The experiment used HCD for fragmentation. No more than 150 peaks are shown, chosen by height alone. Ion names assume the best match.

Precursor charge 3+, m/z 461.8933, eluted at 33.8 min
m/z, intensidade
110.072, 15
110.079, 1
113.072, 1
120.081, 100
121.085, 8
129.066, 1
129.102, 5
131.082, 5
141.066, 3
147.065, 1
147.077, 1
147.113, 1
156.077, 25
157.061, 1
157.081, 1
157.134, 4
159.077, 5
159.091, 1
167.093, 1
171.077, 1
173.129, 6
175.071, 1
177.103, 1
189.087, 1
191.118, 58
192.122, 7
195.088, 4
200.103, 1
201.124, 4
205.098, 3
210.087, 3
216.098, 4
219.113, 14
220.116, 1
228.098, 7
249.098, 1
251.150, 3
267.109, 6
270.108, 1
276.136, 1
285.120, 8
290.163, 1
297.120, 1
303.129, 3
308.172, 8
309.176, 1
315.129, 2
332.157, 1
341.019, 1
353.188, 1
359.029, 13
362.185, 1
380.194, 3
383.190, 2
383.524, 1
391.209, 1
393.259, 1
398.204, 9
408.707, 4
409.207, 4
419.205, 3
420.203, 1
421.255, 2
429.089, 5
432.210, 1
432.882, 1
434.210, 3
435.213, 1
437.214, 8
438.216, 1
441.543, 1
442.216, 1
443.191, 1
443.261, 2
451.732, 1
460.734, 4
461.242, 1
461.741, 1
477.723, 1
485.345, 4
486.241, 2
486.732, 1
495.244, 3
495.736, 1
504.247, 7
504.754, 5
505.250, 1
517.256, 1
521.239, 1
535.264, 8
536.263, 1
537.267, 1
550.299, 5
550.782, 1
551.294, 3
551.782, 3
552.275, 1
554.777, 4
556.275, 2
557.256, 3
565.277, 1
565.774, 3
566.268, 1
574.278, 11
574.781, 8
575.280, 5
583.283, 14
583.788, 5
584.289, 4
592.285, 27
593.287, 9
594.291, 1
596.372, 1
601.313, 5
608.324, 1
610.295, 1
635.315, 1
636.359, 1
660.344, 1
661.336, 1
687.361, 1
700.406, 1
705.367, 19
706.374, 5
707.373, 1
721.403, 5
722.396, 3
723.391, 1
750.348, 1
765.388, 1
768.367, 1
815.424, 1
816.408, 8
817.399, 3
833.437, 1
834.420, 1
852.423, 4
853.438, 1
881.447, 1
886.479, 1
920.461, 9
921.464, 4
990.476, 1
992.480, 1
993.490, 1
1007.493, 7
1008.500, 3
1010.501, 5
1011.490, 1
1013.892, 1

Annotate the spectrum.
y1 +H at 156.077 | y2 +E at 285.120 | y3 +L at 398.204 | y4 +H at 535.264 | y5 +G at 592.285 | y6 +L at 705.367 | y6 2+ at 353.188 | y7 +Q at 833.437 | y8 +S at 920.461 | y9 +S at 1007.493 | y9 2+ at 504.247 | y10 2+ +T at 554.777 | y11 2+ +G at 583.283 | y12 3+ +F at 438.216 | b2 +AF at 219.113 | b3 +G at 276.136 | y2-H2O at 267.109 | y3-H2O at 380.194 | y4-H2O at 517.256 | y5-H2O at 574.278 | y6-H2O at 687.361 | y7-H2O at 815.424 | y7-NH3 at 816.408 | y7-NH3 2+ at 408.707 | y8-H2O 2+ at 451.732 | y9-H2O 2+ at 495.244 | y9-NH3 2+ at 495.736 | a2 at 191.118 | int(GT-CO) at 131.082 | int(GT-H2O) at 141.066 | int(SS-CO) at 147.077 | int(SS-H2O) at 157.061 | int(GT) at 159.077 | int(GH-CO) at 167.093 | int(TS-H2O) at 171.077 | int(SS) at 175.071 | int(FG-CO) at 177.103 | int(TS) at 189.087 | int(GH) at 195.088 | int(FG) at 205.098 | int(SQ) at 216.098 | int(HL) at 251.150 | int(SSQ) at 303.129 | int(LGH) at 308.172 | int(LGHL) at 421.255 | int(GHLE) at 437.214 | Imm-H at 110.072 | Imm-F at 120.081 | Imm-F 13C at 121.085 | y1 13C at 157.081 | a2 13C at 192.122 | b2 13C at 220.116 | int(LGH) 13C at 309.176 | y7-NH3 2+ 13C at 409.207 | y9 2+ 13C at 504.754 | y4 13C at 536.263 | y5-H2O 13C at 575.280 | y11 2+ 13C at 583.788 | y11 2+ 13C2 at 584.289 | y5 13C at 593.287 | y5 13C2 at 594.291 | y6 13C at 706.374 | y6 13C2 at 707.373 | y8 13C at 921.464 | y9 13C at 1008.500

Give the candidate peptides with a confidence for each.
AFGTSSQLGHLEH (high, 99%)